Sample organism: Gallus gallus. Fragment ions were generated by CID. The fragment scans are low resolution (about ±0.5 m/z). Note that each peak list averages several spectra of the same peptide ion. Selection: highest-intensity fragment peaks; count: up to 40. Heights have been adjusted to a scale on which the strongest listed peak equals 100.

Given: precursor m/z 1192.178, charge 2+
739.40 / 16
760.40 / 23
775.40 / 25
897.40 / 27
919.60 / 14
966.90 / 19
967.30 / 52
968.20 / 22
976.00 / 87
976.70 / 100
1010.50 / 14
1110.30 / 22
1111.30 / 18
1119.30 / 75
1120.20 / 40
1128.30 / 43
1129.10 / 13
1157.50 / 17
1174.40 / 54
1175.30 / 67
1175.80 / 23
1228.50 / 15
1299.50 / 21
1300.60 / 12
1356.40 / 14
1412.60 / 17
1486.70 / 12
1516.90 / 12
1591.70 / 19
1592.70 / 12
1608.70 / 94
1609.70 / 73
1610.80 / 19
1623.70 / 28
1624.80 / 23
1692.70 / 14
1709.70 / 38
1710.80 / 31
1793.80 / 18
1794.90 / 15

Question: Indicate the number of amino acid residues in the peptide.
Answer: The peptide is 22 residues long.

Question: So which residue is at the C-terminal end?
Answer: Lysine (K).

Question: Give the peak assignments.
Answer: {"y7": 760.40, "y8": 897.40, "y9": 1010.50, "y10": 1157.50, "y11": 1228.50, "y12": 1299.50, "y13": 1412.60, "y15": 1608.70, "y16": 1709.70, "y17++": 919.60, "y18++": 976.00, "b7": 775.40, "b14": 1486.70, "b15": 1623.70, "b17": 1793.80, "b21++": 1119.30, "y15-NH3": 1591.70, "y16-NH3": 1692.70, "y18-H2O++": 966.90, "y12 13C": 1300.60, "y15-NH3 13C": 1592.70, "y15 13C": 1609.70, "b15 13C": 1624.80, "y16 13C": 1710.80, "b17 13C": 1794.90}

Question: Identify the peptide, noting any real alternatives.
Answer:
  FLGDIKTPVLAAFLHGISNNKK	high, 99%

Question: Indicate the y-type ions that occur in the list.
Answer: y7, y8, y9, y10, y11, y12, y13, y15, y16, y17 and y18.

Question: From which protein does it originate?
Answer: Vitellogenin-2 (VTG2, P02845), residues 1371 to 1392.

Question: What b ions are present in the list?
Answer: b7, b14, b15, b17 and b21.

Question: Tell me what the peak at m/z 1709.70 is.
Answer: Ion: y16. m/z: 1709.70. Corresponds to the last 16 residues (TPVLAAFLHGISNNKK), charge 1+.